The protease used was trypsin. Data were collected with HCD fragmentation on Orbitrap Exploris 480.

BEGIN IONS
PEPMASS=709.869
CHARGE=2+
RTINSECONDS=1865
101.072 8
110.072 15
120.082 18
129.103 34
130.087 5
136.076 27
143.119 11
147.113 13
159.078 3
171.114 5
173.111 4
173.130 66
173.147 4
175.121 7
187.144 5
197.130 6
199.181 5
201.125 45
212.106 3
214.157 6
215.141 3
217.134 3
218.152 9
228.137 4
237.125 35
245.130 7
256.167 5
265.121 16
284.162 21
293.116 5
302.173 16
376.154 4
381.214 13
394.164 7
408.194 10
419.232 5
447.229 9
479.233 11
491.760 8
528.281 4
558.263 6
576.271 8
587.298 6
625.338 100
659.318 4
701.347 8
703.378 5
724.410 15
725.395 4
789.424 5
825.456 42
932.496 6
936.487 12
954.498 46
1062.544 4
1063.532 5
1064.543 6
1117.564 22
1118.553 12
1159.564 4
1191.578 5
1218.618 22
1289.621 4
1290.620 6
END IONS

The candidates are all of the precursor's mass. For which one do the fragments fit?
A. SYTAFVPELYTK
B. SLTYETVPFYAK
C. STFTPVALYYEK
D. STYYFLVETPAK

The answer is B, SLTYETVPFYAK. The number of matched b and y ions is 1 for A, 12 for B, 2 for C and 2 for D.

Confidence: confident, 99%
Assigned peaks:
immonium F	120.082
y1-H2O	129.103
y1-NH3	130.087
immonium Y	136.076
y1	147.113
a2	173.130
internal LT-CO	187.144
internal VP	197.130
b2	201.125
internal LT	215.141
internal PF-CO	217.134
y2	218.152
internal TY-CO	237.125
internal PF	245.130
internal TY	265.121
b3-H2O	284.162
internal YE	293.116
b3	302.173
internal TYE-H2O	376.154
y3	381.214
internal TYE	394.164
internal PFY	408.194
b4-H2O	447.229
internal PFYA	479.233
y4	528.281
b5-H2O	576.271
y5	625.338
prec-NH3++	701.347
y6	724.410
y7	825.456
y8-H2O	936.487
y8	954.498
y9	1117.564
y10	1218.618